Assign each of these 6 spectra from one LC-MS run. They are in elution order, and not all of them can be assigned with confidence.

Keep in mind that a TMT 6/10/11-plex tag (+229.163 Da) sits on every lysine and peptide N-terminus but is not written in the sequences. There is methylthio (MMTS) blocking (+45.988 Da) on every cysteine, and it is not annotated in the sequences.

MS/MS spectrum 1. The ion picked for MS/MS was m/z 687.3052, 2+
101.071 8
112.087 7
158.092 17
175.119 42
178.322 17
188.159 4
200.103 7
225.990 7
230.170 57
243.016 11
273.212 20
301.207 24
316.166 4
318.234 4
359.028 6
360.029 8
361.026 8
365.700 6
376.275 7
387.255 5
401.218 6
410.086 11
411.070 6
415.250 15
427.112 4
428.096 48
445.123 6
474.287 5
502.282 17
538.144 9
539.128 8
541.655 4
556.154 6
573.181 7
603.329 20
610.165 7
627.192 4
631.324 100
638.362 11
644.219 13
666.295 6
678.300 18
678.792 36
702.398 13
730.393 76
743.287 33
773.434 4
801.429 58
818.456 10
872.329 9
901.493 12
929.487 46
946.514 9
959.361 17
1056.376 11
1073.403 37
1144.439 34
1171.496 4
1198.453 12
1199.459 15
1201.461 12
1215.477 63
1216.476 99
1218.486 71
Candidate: no confident match

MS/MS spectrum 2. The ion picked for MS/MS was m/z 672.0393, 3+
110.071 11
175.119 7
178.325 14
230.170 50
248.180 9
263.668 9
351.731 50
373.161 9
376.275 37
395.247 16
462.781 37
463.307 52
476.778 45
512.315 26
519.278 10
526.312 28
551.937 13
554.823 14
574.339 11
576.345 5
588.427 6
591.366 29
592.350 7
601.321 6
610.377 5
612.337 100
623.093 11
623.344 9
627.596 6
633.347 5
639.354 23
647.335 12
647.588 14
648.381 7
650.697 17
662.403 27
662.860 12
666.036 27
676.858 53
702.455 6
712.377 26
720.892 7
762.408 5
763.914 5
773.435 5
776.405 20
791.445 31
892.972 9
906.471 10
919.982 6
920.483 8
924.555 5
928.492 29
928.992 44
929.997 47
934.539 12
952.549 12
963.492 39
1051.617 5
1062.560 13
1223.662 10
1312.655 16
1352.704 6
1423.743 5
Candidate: KDSEPGSSASFSK (about even, 55%)
Fragment assignments:
230.170: intact tag
351.731: b2++
376.275: y1
395.247: b3++
463.307: y2
610.377: y3
666.036: p-H2O+++
702.455: b2
776.405: b11++
1312.655: y11

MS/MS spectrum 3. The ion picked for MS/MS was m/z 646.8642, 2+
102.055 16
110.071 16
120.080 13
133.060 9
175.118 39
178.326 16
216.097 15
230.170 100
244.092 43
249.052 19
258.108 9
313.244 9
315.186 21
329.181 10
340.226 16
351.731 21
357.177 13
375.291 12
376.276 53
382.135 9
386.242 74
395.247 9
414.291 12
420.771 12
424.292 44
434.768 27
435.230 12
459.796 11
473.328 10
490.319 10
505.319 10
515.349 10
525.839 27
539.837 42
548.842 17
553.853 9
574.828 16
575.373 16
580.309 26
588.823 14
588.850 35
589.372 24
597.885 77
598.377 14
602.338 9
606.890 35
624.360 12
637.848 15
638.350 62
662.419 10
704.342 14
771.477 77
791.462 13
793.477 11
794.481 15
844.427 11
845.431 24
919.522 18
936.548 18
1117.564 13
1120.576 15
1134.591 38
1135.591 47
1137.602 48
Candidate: unidentified

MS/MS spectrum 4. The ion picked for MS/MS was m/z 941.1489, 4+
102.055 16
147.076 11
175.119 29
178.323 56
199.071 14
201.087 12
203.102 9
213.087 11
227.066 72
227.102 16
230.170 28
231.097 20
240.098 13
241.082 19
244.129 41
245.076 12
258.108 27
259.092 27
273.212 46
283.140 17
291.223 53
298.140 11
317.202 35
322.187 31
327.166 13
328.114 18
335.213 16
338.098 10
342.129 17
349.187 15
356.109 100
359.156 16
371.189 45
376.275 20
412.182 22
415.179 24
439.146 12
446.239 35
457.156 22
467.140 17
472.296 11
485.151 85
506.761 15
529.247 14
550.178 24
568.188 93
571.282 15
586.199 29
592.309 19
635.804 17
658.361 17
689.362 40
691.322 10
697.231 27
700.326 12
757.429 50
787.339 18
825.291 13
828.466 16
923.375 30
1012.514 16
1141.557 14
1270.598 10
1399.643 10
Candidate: LEEGVAS[+79.9663]DEEEAEGAEPGSAPGQEPEAPPPAT[+79.9663]PQ (highly likely, 90%)
Fragment assignments:
102.055: Imm-E
147.076: y1
227.102: y2-NH3
230.170: intact tag
244.129: y2
327.166: y3-H3PO4
472.296: b2
592.309: y6-H3PO4
658.361: b4
689.362: y7-H3PO4
757.429: b5
787.339: y7
828.466: b6
1012.514: b8-H3PO4
1141.557: b9-H3PO4
1270.598: b10-H3PO4
1399.643: b11-H3PO4

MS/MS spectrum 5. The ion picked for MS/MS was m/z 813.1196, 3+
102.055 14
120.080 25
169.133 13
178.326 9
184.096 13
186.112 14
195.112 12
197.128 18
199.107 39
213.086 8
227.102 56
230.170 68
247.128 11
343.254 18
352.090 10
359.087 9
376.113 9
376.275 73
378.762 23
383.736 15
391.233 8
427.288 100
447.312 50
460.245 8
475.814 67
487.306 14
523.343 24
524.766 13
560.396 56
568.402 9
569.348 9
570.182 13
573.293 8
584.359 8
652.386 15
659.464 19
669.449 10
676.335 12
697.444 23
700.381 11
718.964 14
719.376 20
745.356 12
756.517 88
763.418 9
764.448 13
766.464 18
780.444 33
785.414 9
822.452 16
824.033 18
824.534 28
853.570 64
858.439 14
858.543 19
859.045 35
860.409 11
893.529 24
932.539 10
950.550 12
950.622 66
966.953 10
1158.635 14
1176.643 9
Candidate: unknown

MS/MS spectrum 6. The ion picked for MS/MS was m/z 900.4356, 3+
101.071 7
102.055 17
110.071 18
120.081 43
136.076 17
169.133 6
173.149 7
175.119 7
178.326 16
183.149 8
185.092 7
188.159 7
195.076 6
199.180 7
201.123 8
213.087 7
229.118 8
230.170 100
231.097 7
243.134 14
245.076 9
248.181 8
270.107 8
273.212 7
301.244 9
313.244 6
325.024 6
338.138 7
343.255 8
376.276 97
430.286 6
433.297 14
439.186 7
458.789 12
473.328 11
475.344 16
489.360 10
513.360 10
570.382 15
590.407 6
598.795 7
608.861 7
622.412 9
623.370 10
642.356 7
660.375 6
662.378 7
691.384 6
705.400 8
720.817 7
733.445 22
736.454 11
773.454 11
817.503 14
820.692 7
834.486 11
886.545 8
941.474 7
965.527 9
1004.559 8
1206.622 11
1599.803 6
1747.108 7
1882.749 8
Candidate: not identified

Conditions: The sample was obtained from Mus musculus. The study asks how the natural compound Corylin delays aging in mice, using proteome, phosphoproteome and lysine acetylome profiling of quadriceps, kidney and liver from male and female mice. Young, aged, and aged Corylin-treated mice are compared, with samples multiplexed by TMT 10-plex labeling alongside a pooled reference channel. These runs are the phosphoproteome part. The protease used was trypsin. Note that the instrument was Orbitrap Fusion Lumos.